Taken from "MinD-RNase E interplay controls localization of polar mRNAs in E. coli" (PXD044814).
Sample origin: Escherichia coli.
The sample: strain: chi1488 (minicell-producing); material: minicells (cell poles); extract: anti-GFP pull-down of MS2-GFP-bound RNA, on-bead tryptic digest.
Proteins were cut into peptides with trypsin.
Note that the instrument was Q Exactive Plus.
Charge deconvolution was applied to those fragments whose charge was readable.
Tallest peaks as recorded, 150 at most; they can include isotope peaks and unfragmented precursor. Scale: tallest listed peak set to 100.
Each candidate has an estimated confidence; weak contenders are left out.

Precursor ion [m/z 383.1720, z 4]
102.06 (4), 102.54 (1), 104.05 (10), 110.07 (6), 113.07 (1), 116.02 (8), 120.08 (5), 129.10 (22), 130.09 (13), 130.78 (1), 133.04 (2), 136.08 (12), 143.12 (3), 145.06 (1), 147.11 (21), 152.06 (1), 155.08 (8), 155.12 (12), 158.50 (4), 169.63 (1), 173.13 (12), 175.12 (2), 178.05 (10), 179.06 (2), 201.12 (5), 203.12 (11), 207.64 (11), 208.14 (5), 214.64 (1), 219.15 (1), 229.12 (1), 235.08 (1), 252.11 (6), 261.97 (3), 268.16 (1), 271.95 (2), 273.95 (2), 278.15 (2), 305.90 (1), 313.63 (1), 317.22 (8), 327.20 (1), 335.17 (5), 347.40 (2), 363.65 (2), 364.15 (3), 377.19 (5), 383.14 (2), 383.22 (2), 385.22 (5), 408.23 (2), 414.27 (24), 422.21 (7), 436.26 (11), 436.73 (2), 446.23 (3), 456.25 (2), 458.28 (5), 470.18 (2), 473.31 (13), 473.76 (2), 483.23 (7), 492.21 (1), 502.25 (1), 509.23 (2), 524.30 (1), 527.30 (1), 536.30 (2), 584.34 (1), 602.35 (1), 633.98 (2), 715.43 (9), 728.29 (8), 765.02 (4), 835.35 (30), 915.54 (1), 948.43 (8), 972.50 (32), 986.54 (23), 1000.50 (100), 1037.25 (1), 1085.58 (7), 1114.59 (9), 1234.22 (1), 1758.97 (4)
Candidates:
1. NHMSLHDLC[Carbamidomethyl]SGMK - 99%
PTMs: carbamidomethylation on C9
Theoretical neutral mass: 1528.6585 Da
Mass error: +0.3 ppm
Share of listed intensity explained: 23%
Cleavages seen: 8 of 12
Observed mass: 1528.659 Da
Residues the ladder does not order: N1-H2, M3-S4, L5-D7
Assignments: imm M 104.05, imm H 110.07, y1-H2O 129.10, y1-NH3 130.09, imm C(cam) 133.04, y1 147.11, b2-NH3 235.08, b2 252.11, y2 278.15, y3 335.17, y4 422.21, b4 470.18, b7 835.35, b8 948.43